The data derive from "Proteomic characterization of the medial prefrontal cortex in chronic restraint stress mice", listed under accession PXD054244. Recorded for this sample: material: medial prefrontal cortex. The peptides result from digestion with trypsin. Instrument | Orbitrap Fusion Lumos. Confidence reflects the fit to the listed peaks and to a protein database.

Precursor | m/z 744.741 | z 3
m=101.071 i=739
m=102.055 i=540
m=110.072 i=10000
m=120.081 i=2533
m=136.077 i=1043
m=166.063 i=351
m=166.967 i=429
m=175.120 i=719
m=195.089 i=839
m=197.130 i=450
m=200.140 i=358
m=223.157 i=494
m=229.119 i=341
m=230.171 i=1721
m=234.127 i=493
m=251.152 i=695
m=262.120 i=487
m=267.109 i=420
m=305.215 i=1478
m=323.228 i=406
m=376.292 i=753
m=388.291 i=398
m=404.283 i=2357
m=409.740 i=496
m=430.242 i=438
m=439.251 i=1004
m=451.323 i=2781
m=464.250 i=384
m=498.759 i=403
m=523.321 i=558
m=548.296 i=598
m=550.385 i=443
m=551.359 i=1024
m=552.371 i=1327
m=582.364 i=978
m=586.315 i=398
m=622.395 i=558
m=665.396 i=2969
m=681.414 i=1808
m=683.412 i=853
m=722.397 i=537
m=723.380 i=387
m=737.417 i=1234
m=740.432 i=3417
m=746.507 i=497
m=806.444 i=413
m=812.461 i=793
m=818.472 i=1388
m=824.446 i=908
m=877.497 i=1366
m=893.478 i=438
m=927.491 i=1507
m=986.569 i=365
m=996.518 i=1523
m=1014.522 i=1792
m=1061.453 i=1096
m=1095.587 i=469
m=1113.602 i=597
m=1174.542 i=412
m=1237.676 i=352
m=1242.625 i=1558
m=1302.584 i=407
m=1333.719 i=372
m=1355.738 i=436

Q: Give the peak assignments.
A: y1 +K(tmtpro) = 451.323 | y2 +M = 582.364 | y3 +T = 683.412 | y4 +G = 740.432 | y5 +H = 877.497 | y5^2+ = 439.251 | b1 +(tmtpro)-V = 404.283 | b2 +F = 551.359 | b3 +N = 665.396 | b4 +F = 812.461 | b5 +D = 927.491 | b6 +S = 1014.522 | b7 +V = 1113.602 | b8 +E = 1242.625 | b9 +L = 1355.738 | y5-18^2+ = 430.242 | b6-18 = 996.518 | b7-18 = 1095.587 | a1 = 376.292 | internal HG = 195.089 | internal LH-28 = 223.157 | internal VE = 229.119 | internal FN-28 = 234.127 | internal LH = 251.152 | internal FN = 262.120 | imm(E) = 102.055 | imm(H) = 110.072 | imm(F) = 120.081 | tag ion = 305.215

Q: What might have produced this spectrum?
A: (tmtpro)-VFNFDSVELHGTMK(tmtpro) (firm)

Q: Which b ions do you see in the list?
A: b1, b2, b3, b4, b5, b6, b7, b8 and b9.

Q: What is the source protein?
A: WD repeat-containing protein 20 (Wdr20, Q3UWE6), residues 246 to 259.

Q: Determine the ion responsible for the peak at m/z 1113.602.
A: Peak at m/z 1113.602, assigned b7: the first 7 residues (VFNFDSV), charge 1+.